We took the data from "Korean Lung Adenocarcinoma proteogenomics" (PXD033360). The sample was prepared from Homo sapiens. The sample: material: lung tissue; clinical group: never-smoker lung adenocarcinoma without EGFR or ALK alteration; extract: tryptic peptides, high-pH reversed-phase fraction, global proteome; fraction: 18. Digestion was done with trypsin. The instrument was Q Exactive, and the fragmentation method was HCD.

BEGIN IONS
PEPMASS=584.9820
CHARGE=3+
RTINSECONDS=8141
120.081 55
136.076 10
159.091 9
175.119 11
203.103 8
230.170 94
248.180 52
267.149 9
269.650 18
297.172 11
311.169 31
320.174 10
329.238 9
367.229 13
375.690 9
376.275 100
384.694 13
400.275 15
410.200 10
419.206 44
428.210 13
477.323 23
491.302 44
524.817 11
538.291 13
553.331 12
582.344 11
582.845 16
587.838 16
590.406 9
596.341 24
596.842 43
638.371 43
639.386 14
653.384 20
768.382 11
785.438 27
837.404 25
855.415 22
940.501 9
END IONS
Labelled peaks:
| m/z | ion |
|---|---|
| 376.275 | y1 |
| 491.302 | y2 |
| 638.371 | y3 |
| 785.438 | y4 |
| 367.229 | b1 |
| 538.291 | b4 |
| 269.650 | b4^2+ |
| 320.174 | b5^2+ |
| 768.382 | b6 |
| 384.694 | b6^2+ |
| 855.415 | b7 |
| 428.210 | b7^2+ |
| 311.169 | b5-H2O^2+ |
| 375.690 | b6-H2O^2+ |
| 837.404 | b7-H2O |
| 419.206 | b7-H2O^2+ |
| 120.081 | imm F |
| 230.170 | intact tag |
Proposed sequence: (+229.16)-HGGGTESLFFDK(+229.16)
Certainty: 0.99
Mods: a TMT 6/10/11-plex tag on the N-terminus and a TMT 6/10/11-plex tag on K12
Elemental formula: C74[13C]8H123N17[15N]2O23
Error: -0.4 ppm
Explained intensity: 62%
Cleavages seen: 9 of 11
From protein: Paired amphipathic helix protein Sin3a (SIN3A, Q96ST3)